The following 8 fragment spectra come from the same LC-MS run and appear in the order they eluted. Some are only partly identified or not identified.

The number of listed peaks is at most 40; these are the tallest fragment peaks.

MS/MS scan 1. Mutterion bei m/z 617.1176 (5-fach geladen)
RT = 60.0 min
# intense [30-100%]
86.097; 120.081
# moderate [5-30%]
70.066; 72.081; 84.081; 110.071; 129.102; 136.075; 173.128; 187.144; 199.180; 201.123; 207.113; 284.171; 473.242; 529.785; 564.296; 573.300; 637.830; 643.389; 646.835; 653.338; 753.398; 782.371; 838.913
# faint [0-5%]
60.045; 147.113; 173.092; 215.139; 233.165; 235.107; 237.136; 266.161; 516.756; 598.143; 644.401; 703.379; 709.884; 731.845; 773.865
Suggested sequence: RKPVEGYDISFLITNFHTEQMYKHK
Assignment confidence: 0.90
Matched intensity: 87%
Protein's organism: Homo sapiens
Neutral mass: 3080.552 Da
Stretches of unproven order: R1-D8, N15-K23
Peak annotations:
- S immonium, 60.045
- P immonium, 70.066
- V immonium, 72.081
- K-17 immonium, 84.081
- L/I immonium, 86.097
- H immonium, 110.071
- F immonium, 120.081
- y1-18, 129.102
- Y immonium, 136.075
- y1, 147.113
- internal IS-28, 173.128
- internal IT-28, 187.144
- internal IS, 201.123
- internal SF-28, 207.113
- internal IT, 215.139
- internal SF, 235.107
- y2-18, 266.161
- y2, 284.171
- b8^2+, 473.242
- b9^2+, 529.785
- b10-18^2+, 564.296
- b10^2+, 573.300
- b11-18^2+, 637.830
- b11^2+, 646.835
- b12^2+, 703.379
- y11^2+, 731.845
- y12-17^2+, 773.865
- y12^2+, 782.371
- y13^2+, 838.913

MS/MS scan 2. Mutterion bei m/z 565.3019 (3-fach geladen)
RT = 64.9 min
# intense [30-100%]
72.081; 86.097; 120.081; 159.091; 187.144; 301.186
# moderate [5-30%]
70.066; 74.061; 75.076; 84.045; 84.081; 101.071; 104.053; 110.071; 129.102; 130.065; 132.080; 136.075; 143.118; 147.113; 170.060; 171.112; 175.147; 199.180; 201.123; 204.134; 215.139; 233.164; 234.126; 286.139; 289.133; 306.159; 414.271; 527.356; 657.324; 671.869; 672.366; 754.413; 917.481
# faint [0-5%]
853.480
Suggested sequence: WFQQ[+0.9840]KYDGIILPGK
Assignment confidence: 0.55
Alternative assignments: WFQ[+0.9840]QKYDGIILPGK (confidence 0.35)
Protein's organism: Homo sapiens
Neutral mass: 1692.884 Da
Peak annotations, taking the likeliest candidate:
- P immonium, 70.066
- y1^2+, 74.061
- Q-17 immonium, 84.045
- K-17 immonium, 84.081
- L/I immonium, 86.097
- Q immonium, 101.071
- F immonium, 120.081
- y1-18, 129.102
- Y immonium, 136.075
- internal GI-28, 143.118
- y1, 147.113
- W immonium, 159.091
- internal GI, 171.112
- y2, 204.134
- internal DGI, 286.139
- y3, 301.186
- a2, 306.159
- y4, 414.271
- y5, 527.356
- y12-18^2+, 671.869
- y12-17^2+, 672.366
- y13^2+, 754.413

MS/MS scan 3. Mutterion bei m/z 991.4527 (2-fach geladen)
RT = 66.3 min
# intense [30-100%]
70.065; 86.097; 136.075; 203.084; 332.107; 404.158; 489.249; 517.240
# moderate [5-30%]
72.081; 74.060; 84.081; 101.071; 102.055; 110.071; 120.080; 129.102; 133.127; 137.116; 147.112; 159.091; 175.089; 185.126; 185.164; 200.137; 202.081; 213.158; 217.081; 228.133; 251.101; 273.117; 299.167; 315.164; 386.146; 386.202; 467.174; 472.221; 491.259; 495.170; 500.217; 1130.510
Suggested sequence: MASNIFGTPEEN[+0.9840]QASWAK
Assignment confidence: 0.50
Alternative assignments: MASNIFGTPEENQ[+0.9840]ASWAK (confidence 0.35); anything else (confidence 0.15)
Protein's organism: Homo sapiens
Neutral mass: 1980.891 Da
Peak annotations, taking the likeliest candidate:
- P immonium, 70.065
- T immonium, 74.060
- K-17 immonium, 84.081
- L/I immonium, 86.097
- Q immonium, 101.071
- E immonium, 102.055
- F immonium, 120.080
- y1-18, 129.102
- y1, 147.112
- W immonium, 159.091
- a2, 175.089
- y2-18, 200.137
- b2, 203.084
- internal ASN, 273.117
- internal SNI, 315.164
- b4-18, 386.146
- internal ASNI, 386.202
- b4, 404.158
- a5, 489.249
- y4, 491.259
- b5-17, 500.217
- b5, 517.240

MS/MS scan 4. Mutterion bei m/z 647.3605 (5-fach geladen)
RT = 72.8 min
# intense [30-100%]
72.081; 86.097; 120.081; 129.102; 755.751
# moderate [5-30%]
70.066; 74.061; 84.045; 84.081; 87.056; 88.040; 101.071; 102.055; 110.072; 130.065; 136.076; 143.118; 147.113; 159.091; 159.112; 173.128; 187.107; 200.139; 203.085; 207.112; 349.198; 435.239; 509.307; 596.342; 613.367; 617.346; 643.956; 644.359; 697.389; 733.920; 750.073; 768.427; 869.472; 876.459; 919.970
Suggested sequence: KLGINSLQELKQNIAKGWQDVTATSAYKK
Assignment confidence: 0.90
Matched intensity: 77%
Protein's organism: Homo sapiens
Neutral mass: 3231.766 Da
Stretches of unproven order: K1-S6, L7-N13, I14-D20, A26-K28
Peak annotations:
- V immonium, 72.081
- y1^2+, 74.061
- E-18 immonium, 84.045
- K-17 immonium, 84.081
- L/I immonium, 86.097
- N immonium, 87.056
- D immonium, 88.040
- Q immonium, 101.071
- E immonium, 102.055
- y1-18, 129.102
- Y immonium, 136.076
- y1, 147.113
- W immonium, 159.091
- internal AK, 200.139
- y6^2+, 349.198
- y8^2+, 435.239
- y4, 509.307
- y5, 596.342
- b6, 613.367
- precursor-17^5+, 643.956
- y6, 697.389
- b13^2+, 733.920
- b20^3+, 755.751
- y7, 768.427
- y8, 869.472

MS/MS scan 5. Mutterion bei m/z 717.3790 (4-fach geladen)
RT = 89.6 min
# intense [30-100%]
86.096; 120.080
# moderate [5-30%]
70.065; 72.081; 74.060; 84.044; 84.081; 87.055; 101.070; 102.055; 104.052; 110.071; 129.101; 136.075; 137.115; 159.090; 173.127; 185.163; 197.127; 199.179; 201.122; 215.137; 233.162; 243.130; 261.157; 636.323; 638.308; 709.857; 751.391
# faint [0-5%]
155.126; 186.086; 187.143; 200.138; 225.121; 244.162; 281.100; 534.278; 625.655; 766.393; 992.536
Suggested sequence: KLGEKLTADDEAFLSANAGAILSQFEK
Assignment confidence: 0.90
Matched intensity: 71%
Protein's organism: Homo sapiens
Neutral mass: 2865.487 Da
Stretches of unproven order: K1-A12, S15-A18, G19-I21, S23-E26
Peak annotations:
- y1^2+, 74.060
- E-18 immonium, 84.044
- K-17 immonium, 84.081
- L/I immonium, 86.096
- N immonium, 87.055
- Q immonium, 101.070
- E immonium, 102.055
- F immonium, 120.080
- y1-18, 129.101
- internal LS-28, 173.127
- internal AN, 186.086
- internal LT-28, 187.143
- internal LT-18, 197.127
- internal LS, 201.122
- internal LT, 215.137
- internal FL-28, 233.162
- internal FL, 261.157
- b18^3+, 625.655
- b12^2+, 636.323
- y5, 638.308
- b13^2+, 709.857
- y6, 751.391
- b14^2+, 766.393
- y9, 992.536

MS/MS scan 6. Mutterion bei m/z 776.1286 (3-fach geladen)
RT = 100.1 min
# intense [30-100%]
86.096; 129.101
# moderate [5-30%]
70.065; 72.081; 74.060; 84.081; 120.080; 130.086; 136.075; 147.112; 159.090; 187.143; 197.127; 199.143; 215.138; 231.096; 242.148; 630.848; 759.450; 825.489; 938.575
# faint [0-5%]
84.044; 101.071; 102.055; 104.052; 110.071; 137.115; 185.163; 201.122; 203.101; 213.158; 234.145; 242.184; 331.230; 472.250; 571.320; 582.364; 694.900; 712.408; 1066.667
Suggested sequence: ALRNLGSLLKPGGFLVIMDALK
Assignment confidence: 0.90
Matched intensity: 78%
Protein's organism: Homo sapiens
Neutral mass: 2325.364 Da
Stretches of unproven order: A1-S7, G12-D19, A20-L21
Peak annotations:
- P immonium, 70.065
- V immonium, 72.081
- y1^2+, 74.060
- K-17 immonium, 84.081
- L/I immonium, 86.096
- M immonium, 104.052
- F immonium, 120.080
- y1-18, 129.101
- y1-17, 130.086
- y1, 147.112
- internal LV-28, 185.163
- internal SL, 201.122
- internal LV, 213.158
- y2-18, 242.184
- y3, 331.230
- internal PGGFL, 472.250
- internal PGGFLV, 571.320
- b11^2+, 582.364
- y12^2+, 630.848
- y13^2+, 694.900
- b7, 712.408
- b8, 825.489
- b9, 938.575
- b10, 1066.667

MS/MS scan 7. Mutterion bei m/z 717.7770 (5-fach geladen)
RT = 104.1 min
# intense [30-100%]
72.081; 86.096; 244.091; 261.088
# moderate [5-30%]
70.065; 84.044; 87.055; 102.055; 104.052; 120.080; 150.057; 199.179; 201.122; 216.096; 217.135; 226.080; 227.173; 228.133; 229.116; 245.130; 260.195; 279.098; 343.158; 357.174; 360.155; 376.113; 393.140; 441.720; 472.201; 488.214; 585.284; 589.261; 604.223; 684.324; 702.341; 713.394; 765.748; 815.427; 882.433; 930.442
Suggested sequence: LFAQLAGDDMEVSATELM[+15.9949]NILNKVVTRHPDLK
Assignment confidence: 0.35
Alternative assignments: LFAQLAGDDM[+15.9949]EVSATELMNILNKVVTRHPDLK (confidence 0.25); anything else (confidence 0.40)
Neutral mass: 3583.849 Da
Peak annotations, taking the likeliest candidate:
- P immonium, 70.065
- V immonium, 72.081
- E-18 immonium, 84.044
- L/I immonium, 86.096
- N immonium, 87.055
- E immonium, 102.055
- M immonium, 104.052
- F immonium, 120.080
- y4-17^2+, 228.133
- internal AGD, 244.091
- y2, 260.195
- internal LAGD, 357.174
- y20^3+, 765.748

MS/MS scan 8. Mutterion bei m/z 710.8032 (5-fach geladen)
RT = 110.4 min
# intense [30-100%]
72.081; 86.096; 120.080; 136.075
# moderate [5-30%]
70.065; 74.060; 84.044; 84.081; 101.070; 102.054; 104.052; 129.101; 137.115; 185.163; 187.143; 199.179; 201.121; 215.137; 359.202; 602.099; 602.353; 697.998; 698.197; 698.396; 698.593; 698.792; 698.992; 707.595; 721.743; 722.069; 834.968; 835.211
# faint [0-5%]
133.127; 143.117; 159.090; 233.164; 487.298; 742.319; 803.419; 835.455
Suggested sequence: TLFGRDLLDDLKSELTGKFEKLIVALM[+15.9949]KPSR
Assignment confidence: 0.60
Alternative assignments: anything else (confidence 0.40)
Neutral mass: 3548.980 Da
Peak annotations:
- P immonium, 70.065
- V immonium, 72.081
- a1, 74.060
- E-18 immonium, 84.044
- K-17 immonium, 84.081
- L/I immonium, 86.096
- E immonium, 102.054
- M immonium, 104.052
- F immonium, 120.080
- a2, 187.143
- b2, 215.137
- y3, 359.202
- y4, 487.298
- precursor-64^5+, 697.998
- precursor-64^5+ M+1, 698.197
- precursor-64^5+ M+2, 698.396
- precursor-64^5+ M+3, 698.593
- y19^3+, 721.743

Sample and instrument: The sample material stems from Homo sapiens. Experimental condition: strain: U2OS; material: cells; method: SILAC labelling, Q Exactive. Proteins were cut into peptides with trypsin. The fragments were produced by HCD.